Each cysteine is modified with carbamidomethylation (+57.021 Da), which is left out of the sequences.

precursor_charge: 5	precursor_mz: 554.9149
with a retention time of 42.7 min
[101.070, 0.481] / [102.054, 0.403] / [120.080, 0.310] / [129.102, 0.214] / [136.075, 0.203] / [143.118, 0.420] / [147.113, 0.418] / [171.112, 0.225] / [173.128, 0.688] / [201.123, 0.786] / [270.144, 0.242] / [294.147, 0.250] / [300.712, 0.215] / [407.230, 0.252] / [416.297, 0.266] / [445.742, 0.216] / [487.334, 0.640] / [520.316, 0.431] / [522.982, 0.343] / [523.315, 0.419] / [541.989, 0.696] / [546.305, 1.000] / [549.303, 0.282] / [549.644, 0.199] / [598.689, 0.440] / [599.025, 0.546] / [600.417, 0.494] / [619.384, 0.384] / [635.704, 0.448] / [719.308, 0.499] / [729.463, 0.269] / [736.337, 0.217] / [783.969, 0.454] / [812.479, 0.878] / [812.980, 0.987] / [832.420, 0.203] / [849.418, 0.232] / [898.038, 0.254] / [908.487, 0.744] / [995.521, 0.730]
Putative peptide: QNLHENLQGLGPGVRVESLELAIRK [high, 90%]
Molecular formula: C120H204N38O37
Explained intensity: 52%
Protein's organism: Homo sapiens
Ion assignments: 101.07: a1+, 102.05: Imm-E, 129.10: y1-H2O+, 147.11: y1+, 300.71: y5++, 416.30: y3+, 487.33: y4+, 522.98: y14+++, 523.32: y14+++ isotope, 541.99: y15+++, 598.69: y17+++, 599.03: y17+++ isotope, 600.42: y5+, 719.31: b6-NH3+, 729.46: y6+, 736.34: b6+, 783.97: y14++, 812.48: y15++, 812.98: y15++ isotope, 849.42: b7+

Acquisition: The material is from Homo sapiens. The digesting enzyme was trypsin. Fragmentation | HCD.